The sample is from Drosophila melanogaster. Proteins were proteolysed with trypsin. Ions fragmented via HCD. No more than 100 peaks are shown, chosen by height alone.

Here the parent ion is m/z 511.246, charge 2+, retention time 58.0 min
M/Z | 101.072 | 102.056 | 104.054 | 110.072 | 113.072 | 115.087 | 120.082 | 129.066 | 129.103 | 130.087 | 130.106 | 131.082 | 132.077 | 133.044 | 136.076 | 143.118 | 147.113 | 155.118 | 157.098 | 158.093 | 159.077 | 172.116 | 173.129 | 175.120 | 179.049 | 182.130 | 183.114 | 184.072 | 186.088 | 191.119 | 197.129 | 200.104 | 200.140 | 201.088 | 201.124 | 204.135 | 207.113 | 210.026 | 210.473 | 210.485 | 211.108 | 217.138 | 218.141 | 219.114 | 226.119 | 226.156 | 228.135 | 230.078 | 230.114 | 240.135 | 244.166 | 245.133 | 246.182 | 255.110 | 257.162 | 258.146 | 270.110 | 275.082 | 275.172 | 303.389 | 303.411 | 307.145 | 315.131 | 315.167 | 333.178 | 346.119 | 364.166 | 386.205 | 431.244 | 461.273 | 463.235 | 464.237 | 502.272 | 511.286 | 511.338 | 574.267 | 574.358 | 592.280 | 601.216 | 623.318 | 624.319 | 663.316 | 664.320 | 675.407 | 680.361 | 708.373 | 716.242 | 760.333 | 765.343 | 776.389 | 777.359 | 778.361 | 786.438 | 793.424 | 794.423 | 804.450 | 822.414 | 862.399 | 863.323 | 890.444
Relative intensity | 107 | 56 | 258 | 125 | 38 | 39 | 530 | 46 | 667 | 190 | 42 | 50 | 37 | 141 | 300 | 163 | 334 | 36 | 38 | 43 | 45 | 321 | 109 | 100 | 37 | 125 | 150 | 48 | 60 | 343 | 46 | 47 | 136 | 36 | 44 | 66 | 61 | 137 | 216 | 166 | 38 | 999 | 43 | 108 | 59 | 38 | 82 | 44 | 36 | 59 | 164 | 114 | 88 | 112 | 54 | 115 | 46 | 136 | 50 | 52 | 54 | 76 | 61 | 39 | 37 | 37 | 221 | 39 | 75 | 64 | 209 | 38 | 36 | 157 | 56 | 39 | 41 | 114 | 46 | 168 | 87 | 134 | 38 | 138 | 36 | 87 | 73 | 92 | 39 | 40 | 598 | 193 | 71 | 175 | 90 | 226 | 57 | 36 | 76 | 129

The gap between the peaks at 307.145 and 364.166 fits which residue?
The interval measures 57.021 and matches glycine (G), residue mass 57.021.

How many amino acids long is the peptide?
It has 9 residues.

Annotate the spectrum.
a2 = 217.138, y1-H2O = 129.103, y7 = 777.359, y1 = 147.113, imm. M = 104.054, y3 = 364.166, y4 = 463.235, y7 isotope = 778.361, y1-NH3 = 130.087, imm. C(cam) = 133.044, y6 = 663.316, y8 = 890.444, b2 = 245.133, y5 = 592.280, y7-NH3 = 760.333, y2 = 307.145, internal-NAE = 315.131, imm. E = 102.056, a2 isotope = 218.141, y1-H2O isotope = 130.106, y5-H2O = 574.267, y6 isotope = 664.320, y4 isotope = 464.237

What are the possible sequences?
MINAEVGC(cam)K
Probability: 0.99
Not ruled out: n/a

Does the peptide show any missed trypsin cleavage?
None present.

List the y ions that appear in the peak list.
y1, y2, y3, y4, y5, y6, y7 and y8.

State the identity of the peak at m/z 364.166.
You are looking at y3 at m/z 364.166, which corresponds to the last 3 residues (GCK), charge 1+.

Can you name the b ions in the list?
b2.